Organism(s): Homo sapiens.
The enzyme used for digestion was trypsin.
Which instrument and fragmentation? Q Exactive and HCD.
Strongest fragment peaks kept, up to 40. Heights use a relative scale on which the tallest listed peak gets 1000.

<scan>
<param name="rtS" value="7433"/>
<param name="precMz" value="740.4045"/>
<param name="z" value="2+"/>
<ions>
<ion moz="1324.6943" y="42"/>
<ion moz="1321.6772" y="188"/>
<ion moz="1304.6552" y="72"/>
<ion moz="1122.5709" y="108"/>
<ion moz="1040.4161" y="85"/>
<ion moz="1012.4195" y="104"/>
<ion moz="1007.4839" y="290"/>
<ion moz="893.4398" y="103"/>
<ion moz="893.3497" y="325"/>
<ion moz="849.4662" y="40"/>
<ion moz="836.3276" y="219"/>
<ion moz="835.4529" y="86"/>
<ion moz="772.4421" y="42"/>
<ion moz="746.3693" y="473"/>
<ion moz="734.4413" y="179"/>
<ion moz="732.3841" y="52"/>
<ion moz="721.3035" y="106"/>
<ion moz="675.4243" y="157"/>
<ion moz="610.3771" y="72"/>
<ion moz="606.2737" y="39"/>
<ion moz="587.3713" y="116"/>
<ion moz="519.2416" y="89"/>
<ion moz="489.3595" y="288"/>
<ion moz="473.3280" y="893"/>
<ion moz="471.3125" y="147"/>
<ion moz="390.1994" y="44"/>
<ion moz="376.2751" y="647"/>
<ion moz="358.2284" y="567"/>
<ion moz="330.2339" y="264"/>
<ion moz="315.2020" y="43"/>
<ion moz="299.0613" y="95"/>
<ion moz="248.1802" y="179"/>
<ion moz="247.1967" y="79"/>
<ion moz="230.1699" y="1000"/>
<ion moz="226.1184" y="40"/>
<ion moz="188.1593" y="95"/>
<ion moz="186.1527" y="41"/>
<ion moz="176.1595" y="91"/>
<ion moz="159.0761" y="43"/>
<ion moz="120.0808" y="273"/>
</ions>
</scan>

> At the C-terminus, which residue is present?
Lysine, K.

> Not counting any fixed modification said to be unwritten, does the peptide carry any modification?
Affirmative: a TMT 6/10/11-plex tag on the N-terminus, carbamidomethylation on C3 and a TMT 6/10/11-plex tag on K8.

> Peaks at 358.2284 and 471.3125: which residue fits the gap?
Difference 113.0841, in line with leucine or isoleucine (L/I) (residue mass 113.0841).

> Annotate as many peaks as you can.
ion	m/z
y1	376.2751
y2	473.3280
y3	587.3713
y4	734.4413
y5	849.4662
y7	1122.5709
b1	358.2284
b2	471.3125
b4	746.3693
b5	893.4398
b6	1007.4839
a1	330.2339
imm F	120.0808
tag ion	230.1699

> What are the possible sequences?
(+229.16)-QLC(+57.02)DFNPK(+229.16) 99%